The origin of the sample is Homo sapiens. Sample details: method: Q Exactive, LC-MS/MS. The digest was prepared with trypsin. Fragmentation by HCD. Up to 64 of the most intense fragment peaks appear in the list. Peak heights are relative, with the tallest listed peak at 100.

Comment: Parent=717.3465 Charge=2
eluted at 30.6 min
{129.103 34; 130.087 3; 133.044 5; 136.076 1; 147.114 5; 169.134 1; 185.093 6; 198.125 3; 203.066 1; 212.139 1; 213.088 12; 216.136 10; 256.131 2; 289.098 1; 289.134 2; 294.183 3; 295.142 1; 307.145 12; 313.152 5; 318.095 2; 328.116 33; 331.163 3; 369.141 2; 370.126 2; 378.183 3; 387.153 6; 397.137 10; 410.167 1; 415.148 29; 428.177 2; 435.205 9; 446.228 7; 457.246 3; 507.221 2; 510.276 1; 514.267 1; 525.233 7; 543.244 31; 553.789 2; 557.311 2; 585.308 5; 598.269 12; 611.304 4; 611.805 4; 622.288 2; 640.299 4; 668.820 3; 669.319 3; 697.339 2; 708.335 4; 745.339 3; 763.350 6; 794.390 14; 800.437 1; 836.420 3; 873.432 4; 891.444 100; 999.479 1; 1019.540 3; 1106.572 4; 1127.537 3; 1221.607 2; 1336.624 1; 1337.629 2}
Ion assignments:
mz,ion
147.114,y1
307.145,y2
378.183,y3
435.205,y4
598.269,y5
697.339,y6
794.390,y7
891.444,y8
446.228,y8²⁺
1019.540,y9
510.276,y9²⁺
1106.572,y10
553.789,y10²⁺
1221.607,y11
611.304,y11²⁺
1336.624,y12
668.820,y12²⁺
213.088,b2
328.116,b3
415.148,b4
543.244,b5
640.299,b6
836.420,b8
999.479,b9
1127.537,b11
129.103,y1-H2O
130.087,y1-NH3
289.134,y2-H2O
397.137,b4-H2O
525.233,b5-H2O
622.288,b6-H2O
185.093,a2
387.153,a4
708.335,precursor-H2O²⁺
198.125,int(SK-H2O)
203.066,int(DS)
216.136,int(SK)
289.098,int(GAC(cam))
294.183,int(PPV)
313.152,int(DSK-H2O)
318.095,int(DDS)
331.163,int(DSK)
457.246,int(PPVY)
514.267,int(PPVYG)
585.308,int(PPVYGA)
133.044,immonium C(cam)
136.076,immonium Y
611.805,y11²⁺ 13C
669.319,y12²⁺ 13C
1337.629,y12 13C
Likeliest peptide: PDDSKPPVYGAC(cam)K
P(correct): 99%
Modifications: carbamidomethylation on C12 | Elemental formula: C62H96N16O21S | Calculated mass: 1432.6657 Da | Cleavages seen: 12 of 12 | Organism: Homo sapiens | Neutral mass: 1432.678 Da | Order not fixed by the main ion series: none